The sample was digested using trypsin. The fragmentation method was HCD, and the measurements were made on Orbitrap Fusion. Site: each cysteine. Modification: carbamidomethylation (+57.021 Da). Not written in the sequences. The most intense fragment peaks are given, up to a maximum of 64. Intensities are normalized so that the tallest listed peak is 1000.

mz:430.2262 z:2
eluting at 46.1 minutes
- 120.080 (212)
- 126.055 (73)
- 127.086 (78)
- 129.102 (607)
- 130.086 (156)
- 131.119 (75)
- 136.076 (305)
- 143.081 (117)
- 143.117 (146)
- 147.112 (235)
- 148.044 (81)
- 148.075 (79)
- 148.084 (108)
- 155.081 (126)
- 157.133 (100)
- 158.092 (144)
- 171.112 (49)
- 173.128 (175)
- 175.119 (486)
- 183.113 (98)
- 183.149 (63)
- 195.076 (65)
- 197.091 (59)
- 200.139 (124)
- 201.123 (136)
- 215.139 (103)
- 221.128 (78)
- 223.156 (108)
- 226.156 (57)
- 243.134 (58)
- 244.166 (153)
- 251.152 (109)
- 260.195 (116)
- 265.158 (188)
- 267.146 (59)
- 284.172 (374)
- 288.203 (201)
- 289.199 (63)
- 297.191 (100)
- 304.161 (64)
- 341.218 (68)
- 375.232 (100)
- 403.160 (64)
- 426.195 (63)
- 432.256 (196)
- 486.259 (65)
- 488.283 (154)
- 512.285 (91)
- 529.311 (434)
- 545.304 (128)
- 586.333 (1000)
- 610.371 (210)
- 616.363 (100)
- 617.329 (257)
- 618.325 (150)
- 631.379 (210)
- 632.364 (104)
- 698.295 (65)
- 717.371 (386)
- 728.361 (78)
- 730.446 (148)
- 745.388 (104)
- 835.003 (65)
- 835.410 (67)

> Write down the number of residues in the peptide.
9 residues long.

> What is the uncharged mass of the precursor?
In daltons, 858.438, from (m/z − 1.00728) × 2.

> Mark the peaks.
586.333 y6 | 175.119 y1 | 529.311 y5 | 717.371 y7 | 432.256 y4 | 265.158 y5++ | 158.092 y1-NH3 | 143.081 b2 | 375.232 y3 | 512.285 y5-NH3

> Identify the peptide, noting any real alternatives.
AAMGPGISR [almost certain, 99%]

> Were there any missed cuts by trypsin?
None.

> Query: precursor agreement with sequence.
Error in ppm: -0.4 (calculated m/z 430.2264).